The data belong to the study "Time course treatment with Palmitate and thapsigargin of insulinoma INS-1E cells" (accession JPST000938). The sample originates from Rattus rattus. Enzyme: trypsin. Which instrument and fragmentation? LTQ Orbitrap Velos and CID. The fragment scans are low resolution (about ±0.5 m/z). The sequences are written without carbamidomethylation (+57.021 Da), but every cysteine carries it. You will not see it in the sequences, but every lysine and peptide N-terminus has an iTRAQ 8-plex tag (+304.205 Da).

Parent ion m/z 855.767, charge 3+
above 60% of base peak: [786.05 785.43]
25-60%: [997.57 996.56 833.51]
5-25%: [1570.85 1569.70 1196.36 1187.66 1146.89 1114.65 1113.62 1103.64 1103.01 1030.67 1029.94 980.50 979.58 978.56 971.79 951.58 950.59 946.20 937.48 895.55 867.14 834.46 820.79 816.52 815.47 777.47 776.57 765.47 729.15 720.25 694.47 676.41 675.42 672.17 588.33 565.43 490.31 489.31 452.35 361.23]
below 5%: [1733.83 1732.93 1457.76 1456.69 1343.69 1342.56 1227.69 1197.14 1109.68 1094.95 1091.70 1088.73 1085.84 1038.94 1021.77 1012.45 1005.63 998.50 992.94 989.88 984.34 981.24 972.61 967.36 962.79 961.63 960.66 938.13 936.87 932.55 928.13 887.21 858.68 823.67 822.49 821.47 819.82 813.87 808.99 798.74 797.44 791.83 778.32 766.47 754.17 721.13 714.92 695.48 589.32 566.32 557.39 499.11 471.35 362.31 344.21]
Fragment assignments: 361.23 is y3 +SVR, 489.31 is y4 +Q, 588.33 is y5 +V, 675.42 is y6 +S, 776.57 is y7 +T, 833.51 is y8 +G, 996.56 is y9 +Y, 1109.68 is y10 +L, 452.35 is b1 +F, 565.43 is b2 +I, 694.47 is b3 +E, 765.47 is b4 +A, 822.49 is b5 +G, 950.59 is b6 +Q, 1113.62 is b7 +Y, 1227.69 is b8 +N, 1456.69 is b10 +DN, 729.15 is b10^2, 785.43 is b11^2 +L, 1732.93 is b12 +Y, 867.14 is b12^2, 895.55 is b13^2 +G, 946.20 is b14^2 +T, 1103.01 is b17^2 +SVQ, 1146.89 is b18^2 +S, 1196.36 is b19^2 +V, 344.21 is y3-17, 471.35 is y4-18, 815.47 is y8-18, 978.56 is y9-18, 932.55 is b6-18, 362.31 is y3 M+1, 490.31 is y4 M+1, 566.32 is b2 M+1, 589.32 is y5 M+1, 695.48 is b3 M+1, 766.47 is b4 M+1, 777.47 is y7 M+1, 823.67 is b5 M+1, 834.46 is y8 M+1, 951.58 is b6 M+1, 979.58 is y9-18 M+1, 997.57 is y9 M+1, 1114.65 is b7 M+1, 1457.76 is b10 M+1
Peptide call: FIEAGQYNDNLYGTSVQSVR, almost certain
PTMs: only the fixed ones; Elemental formula: C106[13C]7H173N30[15N]O37; Monoisotopic mass: 2564.2814 Da; Matched intensity: 60%; Bond coverage: 18 of 19; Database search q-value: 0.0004